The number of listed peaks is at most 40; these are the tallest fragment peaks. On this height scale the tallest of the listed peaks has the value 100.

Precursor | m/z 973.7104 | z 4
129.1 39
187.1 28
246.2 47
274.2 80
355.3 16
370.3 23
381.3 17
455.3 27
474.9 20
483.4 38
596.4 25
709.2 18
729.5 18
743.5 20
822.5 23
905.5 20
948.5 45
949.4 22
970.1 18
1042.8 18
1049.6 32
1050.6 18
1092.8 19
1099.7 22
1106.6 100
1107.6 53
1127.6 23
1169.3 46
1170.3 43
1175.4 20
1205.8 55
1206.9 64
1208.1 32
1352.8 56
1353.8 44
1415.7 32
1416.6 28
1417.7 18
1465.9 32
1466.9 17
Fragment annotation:
* 948.5 = y8
* 474.9 = y8^2
* 1415.7 = y13
* 1042.8 = y19^2
* 1099.7 = y20^2 +L
* 1049.6 = y27^3
* 1092.8 = y28^3 +E
* 1169.3 = y30^3 +ET
* 1206.9 = y31^3 +I
* 274.2 = b2 +SW
* 1205.8 = b31^3
* 129.1 = y1-H2O
* 246.2 = a2
* 1175.4 = b19^2 or b9
* 949.4 = y8 13C
* 1416.6 = y13 13C
Peptide matches: {"SWIETEEHYFEDKLIEDLAKPGAELPEEDEAMK": "90%"}
PTMs: none | Formula: C173H259N39O61S | Mass error: +1.0 ppm | Bonds covered: 9 of 32 | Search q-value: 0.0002

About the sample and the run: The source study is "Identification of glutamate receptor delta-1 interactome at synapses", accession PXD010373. Species: Mus musculus. Peptides were produced with trypsin as the protease. Fragment spectra were generated by HCD and measured on Orbitrap Fusion Lumos. The fragment scans are low resolution (about ±0.5 m/z).